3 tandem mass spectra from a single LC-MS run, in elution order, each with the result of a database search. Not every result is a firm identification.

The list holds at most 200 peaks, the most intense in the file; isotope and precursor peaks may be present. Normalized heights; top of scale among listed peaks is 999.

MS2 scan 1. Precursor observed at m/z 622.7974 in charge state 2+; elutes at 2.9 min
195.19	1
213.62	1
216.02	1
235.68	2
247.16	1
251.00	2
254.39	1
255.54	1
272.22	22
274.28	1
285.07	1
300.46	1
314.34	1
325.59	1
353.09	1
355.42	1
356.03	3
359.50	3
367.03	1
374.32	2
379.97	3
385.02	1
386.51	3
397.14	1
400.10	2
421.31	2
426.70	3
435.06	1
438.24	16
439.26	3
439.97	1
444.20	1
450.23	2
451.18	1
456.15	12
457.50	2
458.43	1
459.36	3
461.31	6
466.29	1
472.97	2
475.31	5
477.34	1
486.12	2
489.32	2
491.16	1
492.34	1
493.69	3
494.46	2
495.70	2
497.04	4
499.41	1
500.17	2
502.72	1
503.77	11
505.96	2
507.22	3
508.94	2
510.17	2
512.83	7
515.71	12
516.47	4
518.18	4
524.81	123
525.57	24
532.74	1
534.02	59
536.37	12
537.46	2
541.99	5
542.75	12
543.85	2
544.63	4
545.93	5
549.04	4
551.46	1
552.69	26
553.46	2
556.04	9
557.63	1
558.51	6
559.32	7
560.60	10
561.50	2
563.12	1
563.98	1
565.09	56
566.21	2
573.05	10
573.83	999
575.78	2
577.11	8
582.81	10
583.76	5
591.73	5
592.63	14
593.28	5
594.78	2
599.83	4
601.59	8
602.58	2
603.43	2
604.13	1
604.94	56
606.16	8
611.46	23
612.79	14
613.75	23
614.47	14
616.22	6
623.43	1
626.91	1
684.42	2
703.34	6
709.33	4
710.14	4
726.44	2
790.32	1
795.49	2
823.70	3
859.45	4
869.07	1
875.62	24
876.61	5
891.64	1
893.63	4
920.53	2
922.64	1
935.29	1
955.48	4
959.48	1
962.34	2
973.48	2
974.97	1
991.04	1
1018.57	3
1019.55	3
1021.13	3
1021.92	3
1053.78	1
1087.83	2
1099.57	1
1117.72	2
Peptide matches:
- [+229.1629]-RRS[+79.9663]PS[+79.9663]PR (0.99)
PTMs: a TMT 6/10/11-plex tag on the N-terminus, phosphorylation on S3 and phosphorylation on S5
Explained intensity: 65%
Order taken from the database: R1-S5, P6-R7
Fragment matches:
272.22 y2
524.81 b2-H2O
573.83 precursor-H3PO4^2
611.46 b3-H3PO4
613.75 precursor-H2O^2
875.62 b5-H3PO4
876.61 b5-H3PO4 13C

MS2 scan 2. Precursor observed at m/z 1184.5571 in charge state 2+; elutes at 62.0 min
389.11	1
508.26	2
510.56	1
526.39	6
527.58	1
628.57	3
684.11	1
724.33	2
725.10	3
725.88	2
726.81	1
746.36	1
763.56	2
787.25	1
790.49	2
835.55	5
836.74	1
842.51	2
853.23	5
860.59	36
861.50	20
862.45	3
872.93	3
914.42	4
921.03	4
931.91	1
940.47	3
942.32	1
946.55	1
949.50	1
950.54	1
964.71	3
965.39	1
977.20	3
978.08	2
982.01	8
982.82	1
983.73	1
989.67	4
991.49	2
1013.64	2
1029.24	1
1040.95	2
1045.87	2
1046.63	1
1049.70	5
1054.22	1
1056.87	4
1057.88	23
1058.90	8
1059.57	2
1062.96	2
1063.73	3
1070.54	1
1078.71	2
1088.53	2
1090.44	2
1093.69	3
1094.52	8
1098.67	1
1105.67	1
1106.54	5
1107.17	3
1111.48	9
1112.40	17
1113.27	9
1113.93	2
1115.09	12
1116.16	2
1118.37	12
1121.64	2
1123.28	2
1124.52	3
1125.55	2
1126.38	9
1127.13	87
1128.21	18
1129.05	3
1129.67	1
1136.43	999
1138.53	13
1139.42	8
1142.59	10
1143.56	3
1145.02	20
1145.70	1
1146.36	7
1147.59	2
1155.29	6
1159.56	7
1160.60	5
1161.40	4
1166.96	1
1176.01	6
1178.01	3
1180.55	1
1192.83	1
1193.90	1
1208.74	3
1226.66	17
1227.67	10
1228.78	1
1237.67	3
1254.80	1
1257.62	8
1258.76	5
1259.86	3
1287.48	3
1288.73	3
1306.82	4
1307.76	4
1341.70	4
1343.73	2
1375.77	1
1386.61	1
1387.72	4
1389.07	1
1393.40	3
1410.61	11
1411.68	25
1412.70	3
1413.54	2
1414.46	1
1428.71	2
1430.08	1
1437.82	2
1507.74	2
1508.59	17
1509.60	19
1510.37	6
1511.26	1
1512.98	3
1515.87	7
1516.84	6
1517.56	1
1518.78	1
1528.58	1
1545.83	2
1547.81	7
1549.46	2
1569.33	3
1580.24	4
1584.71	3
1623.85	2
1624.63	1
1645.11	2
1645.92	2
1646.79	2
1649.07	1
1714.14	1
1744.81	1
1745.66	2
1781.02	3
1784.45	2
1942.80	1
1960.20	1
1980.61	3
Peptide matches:
- [+229.1629]-SAK[+229.1629]DS[+79.9663]DDEEEVVHVDR (0.60)
- something unlisted (0.40)
Fragment matches:
860.59 b4
861.50 b4 13C

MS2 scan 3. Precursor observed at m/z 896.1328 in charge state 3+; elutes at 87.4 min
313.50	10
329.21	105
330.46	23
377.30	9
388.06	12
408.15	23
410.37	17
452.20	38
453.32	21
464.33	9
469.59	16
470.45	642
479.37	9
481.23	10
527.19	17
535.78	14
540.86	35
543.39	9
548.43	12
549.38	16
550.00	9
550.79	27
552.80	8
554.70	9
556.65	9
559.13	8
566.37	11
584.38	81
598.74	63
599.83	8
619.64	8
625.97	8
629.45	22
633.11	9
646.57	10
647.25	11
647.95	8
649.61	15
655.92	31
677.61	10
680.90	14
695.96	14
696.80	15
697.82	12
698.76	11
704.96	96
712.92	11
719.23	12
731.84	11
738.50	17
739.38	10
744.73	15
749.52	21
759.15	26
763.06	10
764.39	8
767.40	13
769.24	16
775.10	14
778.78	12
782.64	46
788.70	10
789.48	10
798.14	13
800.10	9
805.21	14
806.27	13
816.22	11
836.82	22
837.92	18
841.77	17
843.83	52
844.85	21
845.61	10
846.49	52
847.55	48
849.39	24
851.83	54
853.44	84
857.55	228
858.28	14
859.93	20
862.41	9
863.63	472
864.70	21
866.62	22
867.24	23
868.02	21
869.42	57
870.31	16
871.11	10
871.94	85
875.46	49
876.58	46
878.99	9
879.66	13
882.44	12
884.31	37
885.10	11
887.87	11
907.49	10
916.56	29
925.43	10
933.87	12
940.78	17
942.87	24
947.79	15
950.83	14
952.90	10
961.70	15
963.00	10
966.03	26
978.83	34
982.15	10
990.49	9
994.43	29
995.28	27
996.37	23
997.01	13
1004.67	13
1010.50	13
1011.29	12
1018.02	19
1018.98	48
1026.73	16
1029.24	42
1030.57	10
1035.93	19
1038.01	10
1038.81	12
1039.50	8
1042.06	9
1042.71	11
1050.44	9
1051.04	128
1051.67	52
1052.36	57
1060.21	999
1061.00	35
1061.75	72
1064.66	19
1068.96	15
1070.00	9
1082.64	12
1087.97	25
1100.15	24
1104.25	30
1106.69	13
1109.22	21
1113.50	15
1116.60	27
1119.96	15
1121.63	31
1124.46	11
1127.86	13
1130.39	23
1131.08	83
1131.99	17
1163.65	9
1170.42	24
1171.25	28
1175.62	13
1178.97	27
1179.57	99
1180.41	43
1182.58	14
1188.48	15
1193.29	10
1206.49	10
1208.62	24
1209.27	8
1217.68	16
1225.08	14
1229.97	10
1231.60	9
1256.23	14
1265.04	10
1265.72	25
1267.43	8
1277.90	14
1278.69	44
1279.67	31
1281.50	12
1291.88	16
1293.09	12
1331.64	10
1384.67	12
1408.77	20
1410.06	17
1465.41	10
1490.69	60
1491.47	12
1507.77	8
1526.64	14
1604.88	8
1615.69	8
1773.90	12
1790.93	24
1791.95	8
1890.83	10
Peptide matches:
- [+229.1629]-VPSAPGQESPVPDT[+79.9663]K[+229.1629]STPPTR (0.60)
- [+229.1629]-VPSAPGQESPVPDTK[+229.1629]ST[+79.9663]PPTR (0.30)
- [+229.1629]-VPSAPGQESPVPDTK[+229.1629]S[+79.9663]TPPTR (0.05)
From protein: Microtubule-associated protein 1A (Map1a, Q9QYR6)
Species: Mus musculus
Fragment matches, taking the likeliest candidate:
329.21 b1
452.20 y4-H2O
470.45 y10^3
584.38 b4
598.74 y8^2
655.92 y10-H3PO4^2
704.96 y10^2
846.49 y13^2
849.39 b7-NH3
863.63 precursor-H3PO4^3
994.43 y16-H2O^2
1060.21 b17-H3PO4^2
1131.08 y19^2
1179.57 b10 or y20^2
1278.69 b11
1279.67 b11 13C
1408.77 y10

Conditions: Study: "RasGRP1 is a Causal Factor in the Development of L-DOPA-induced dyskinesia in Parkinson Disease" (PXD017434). Source species: Mus musculus. Recorded for this sample: material: striatum; treatment: L-DOPA; extract: phosphopeptide enrichment (Fe-NTA). Proteolysis: trypsin. Fragmentation was carried out by CID, with Orbitrap Fusion as the instrument. Fragments were measured at unit resolution, so match them within 0.5 m/z.